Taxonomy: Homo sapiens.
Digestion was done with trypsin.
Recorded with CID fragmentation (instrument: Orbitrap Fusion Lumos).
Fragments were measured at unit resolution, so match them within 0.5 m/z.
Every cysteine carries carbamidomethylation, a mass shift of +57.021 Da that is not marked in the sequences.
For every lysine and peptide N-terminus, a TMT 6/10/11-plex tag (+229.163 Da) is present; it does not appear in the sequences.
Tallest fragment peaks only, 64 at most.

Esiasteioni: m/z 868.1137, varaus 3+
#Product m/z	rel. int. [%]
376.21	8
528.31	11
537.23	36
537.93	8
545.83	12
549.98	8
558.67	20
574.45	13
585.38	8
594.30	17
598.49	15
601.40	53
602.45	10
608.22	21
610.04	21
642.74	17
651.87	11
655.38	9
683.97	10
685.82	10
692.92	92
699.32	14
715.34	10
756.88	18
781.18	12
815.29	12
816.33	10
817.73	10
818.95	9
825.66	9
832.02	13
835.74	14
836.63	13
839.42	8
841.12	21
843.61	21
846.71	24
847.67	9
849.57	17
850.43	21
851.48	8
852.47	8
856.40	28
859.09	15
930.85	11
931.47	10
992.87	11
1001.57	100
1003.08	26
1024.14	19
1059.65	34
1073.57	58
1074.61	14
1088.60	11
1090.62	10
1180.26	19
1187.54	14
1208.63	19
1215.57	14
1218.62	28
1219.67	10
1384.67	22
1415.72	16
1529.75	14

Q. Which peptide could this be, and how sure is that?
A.
1) SQQAAQSADVSLNPCNTPQK | 99%

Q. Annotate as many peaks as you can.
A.
* 376.21 = y1
* 601.40 = y3
* 1073.57 = y7
* 537.23 = y7++
* 1187.54 = y8
* 594.30 = y8++
* 715.34 = b5
* 1215.57 = b10
* 651.87 = b11++
* 1415.72 = b12
* 1529.75 = b13
* 1088.60 = a9
* 1001.57 = b8 or b17++
* 602.45 = y3 M+1
* 1074.61 = y7 M+1

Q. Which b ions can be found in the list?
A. b5, b10, b11, b12 and b13.

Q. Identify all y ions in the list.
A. y1, y3, y7 and y8.

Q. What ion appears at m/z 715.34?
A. The signal at m/z 715.34 corresponds to b5, namely the first 5 residues (SQQAA), charge 1+.

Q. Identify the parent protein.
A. Centromere protein F (CENPF, P49454), residues 128 to 147.